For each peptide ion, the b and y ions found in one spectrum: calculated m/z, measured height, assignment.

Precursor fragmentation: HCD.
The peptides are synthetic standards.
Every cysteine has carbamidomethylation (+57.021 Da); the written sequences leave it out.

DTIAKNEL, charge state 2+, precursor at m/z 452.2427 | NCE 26
	132.1019  0.16 (y1)
	217.0819  0.50 (b2)
	330.1660  0.08 (b3)
	344.2054  0.23 (y6 2+)
	375.1874  0.08 (y3)
	386.6954  0.02 (b7 2+)
	394.7292  0.02 (y7 2+)
	401.2031  0.05 (b4)
	503.2824  0.25 (y4)
	529.2980  0.02 (b5)
	574.3195  1.00 (y5)
	643.3409  0.03 (b6)
	687.4036  0.54 (y6)
	772.3835  0.14 (b7)

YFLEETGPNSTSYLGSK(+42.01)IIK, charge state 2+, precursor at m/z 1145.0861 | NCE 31
	147.1128  0.11 (y1)
	260.1969  0.16 (y2)
	311.1390  1.00 (b2)
	373.2809  0.08 (y3)
	424.2231  0.24 (b3)
	543.3865  0.16 (y4)
	553.2657  0.12 (b4)
	630.4185  0.17 (y5)
	682.3083  0.07 (b5)
	687.4399  0.68 (y6)
	725.4010  0.12 (y13 2+)
	753.9117  0.03 (y14 2+)
	800.5240  0.38 (y7)
	804.4356  0.07 (y15 2+)
	840.3774  0.03 (b7)
	963.5873  0.26 (y8)
	1050.6194  0.40 (y9)
	1151.6670  0.27 (y10)
	1238.6991  0.28 (y11)
	1352.7421  0.10 (y12)
	1449.7948  0.61 (y13)
	1506.8163  0.64 (y14)
	1607.8639  0.36 (y15)
	1736.9065  0.09 (y16)
	1865.9491  0.03 (y17)

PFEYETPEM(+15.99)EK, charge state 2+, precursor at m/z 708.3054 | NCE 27
	147.1128  0.11 (y1)
	245.1284  1.00 (b2)
	374.1711  0.88 (b3)
	423.1908  0.08 (y3)
	537.2344  0.24 (b4)
	649.2861  0.65 (y5)
	659.7790  0.06 (y10 2+)
	666.2770  0.24 (b5)
	750.3339  0.63 (y6)
	767.3246  0.16 (b6)
	879.3764  0.37 (y7)
	1042.4397  0.53 (y8)
	1171.4823  0.58 (y9)
	1318.5508  0.17 (y10)

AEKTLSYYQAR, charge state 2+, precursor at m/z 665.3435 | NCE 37
	175.1190  0.25 (y1)
	201.0870  0.11 (b2)
	246.1561  0.08 (y2)
	329.1819  0.06 (b3)
	374.2146  0.08 (y3)
	430.2296  0.20 (b4)
	537.2780  0.22 (y4)
	543.3137  0.03 (b5)
	565.3036  0.07 (y9 2+)
	700.3413  0.29 (y5)
	787.3734  0.95 (y6)
	900.4574  0.82 (y7)
	1001.5051  1.00 (y8)
	1129.6000  0.15 (y9)

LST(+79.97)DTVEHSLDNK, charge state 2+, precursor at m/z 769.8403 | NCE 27
	147.1128  0.16 (y1)
	201.1234  0.17 (b2)
	261.1557  1.00 (y2)
	376.1827  0.19 (y3)
	382.1374  0.12 (b3)
	489.2667  0.14 (y4)
	497.1643  0.14 (b4)
	521.7618  0.08 (y9 2+)
	576.2988  0.36 (y5)
	579.2753  0.31 (y10 2+)
	669.7823  0.16 (y11 2+)
	697.2804  0.08 (b6)
	713.3577  0.37 (y6)
	842.4003  0.49 (y7)
	941.4687  0.37 (y8)
	963.3819  0.19 (b8)
	1042.5164  0.41 (y9)
	1157.5433  0.49 (y10)
	1278.5249  0.54 (b11)

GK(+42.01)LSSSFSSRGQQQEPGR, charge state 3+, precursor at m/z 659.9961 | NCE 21
	228.1343  0.40 (b2)
	329.1932  0.01 (y3)
	341.2183  0.20 (b3)
	428.2504  0.02 (b4)
	515.2824  0.01 (b5)
	528.2707  0.04 (y9 2+)
	571.7867  0.02 (y10 2+)
	586.2944  0.01 (y5)
	615.3027  0.06 (y11 2+)
	688.8369  0.08 (y12 2+)
	732.3529  0.09 (y13 2+)
	775.8690  0.20 (y14 2+)
	819.3849  0.90 (y15 2+)
	825.3975  0.02 (b15 2+)
	875.9270  1.00 (y16 2+)

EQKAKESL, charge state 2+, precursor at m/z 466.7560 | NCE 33
	132.1019  0.70 (y1)
	219.1339  0.89 (y2)
	258.1085  0.15 (b2)
	338.2054  0.18 (y6 2+)
	348.1765  0.09 (y3)
	401.2087  0.47 (b7 2+)
	476.2715  0.51 (y4)
	547.3086  0.82 (y5)
	585.3355  0.07 (b5)
	675.4036  1.00 (y6)
	714.3781  0.11 (b6)
	801.4101  0.20 (b7)